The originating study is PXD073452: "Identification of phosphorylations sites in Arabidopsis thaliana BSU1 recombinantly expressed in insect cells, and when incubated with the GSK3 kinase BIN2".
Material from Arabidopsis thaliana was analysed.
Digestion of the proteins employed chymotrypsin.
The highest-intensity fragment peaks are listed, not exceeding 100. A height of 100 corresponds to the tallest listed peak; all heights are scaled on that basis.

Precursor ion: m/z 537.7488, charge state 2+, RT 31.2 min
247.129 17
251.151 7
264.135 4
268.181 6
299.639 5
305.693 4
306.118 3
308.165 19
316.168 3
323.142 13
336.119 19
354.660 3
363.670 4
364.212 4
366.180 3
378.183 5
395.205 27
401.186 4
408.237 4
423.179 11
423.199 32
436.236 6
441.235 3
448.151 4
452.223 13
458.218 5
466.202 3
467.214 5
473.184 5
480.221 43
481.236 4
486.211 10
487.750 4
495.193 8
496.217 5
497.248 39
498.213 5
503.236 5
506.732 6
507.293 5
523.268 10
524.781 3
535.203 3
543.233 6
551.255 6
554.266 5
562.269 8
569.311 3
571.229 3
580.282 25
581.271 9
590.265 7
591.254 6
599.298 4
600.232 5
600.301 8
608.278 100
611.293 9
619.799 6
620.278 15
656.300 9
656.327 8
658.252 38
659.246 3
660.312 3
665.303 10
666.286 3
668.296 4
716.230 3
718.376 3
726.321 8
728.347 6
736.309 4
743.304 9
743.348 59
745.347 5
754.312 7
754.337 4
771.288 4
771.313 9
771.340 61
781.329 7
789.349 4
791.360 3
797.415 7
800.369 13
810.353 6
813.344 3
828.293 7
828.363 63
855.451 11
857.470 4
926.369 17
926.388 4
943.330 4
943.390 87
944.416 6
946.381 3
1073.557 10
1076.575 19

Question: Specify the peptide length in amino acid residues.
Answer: Its length is 10 residues.

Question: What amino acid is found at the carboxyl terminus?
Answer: The residue is leucine or isoleucine (L/I).

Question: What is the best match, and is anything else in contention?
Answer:
- GDIHGQYGDL: 0.99

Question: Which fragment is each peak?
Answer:
247.129  y2+
336.119  int YGD
366.180  int DIH
395.205  a4+
423.199  b4+
452.223  a5+
467.214  y4+
480.221  b5+
486.211  int HGQY
580.282  a6+
590.265  b6-H2O+
591.254  b6-NH3+
608.278  b6+
743.348  a7+
754.312  b7-NH3+
771.340  b7+
789.349  y7+
800.369  a8+
810.353  b8-H2O+
828.363  b8+
926.369  b9-NH3+
943.390  b9+

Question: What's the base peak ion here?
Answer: m/z 608.278, ion b6+, the first 6 residues (GDIHGQ), charge 1+.

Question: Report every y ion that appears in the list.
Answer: y2, y4 and y7.

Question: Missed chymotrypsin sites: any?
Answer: 1 missed, following Y7.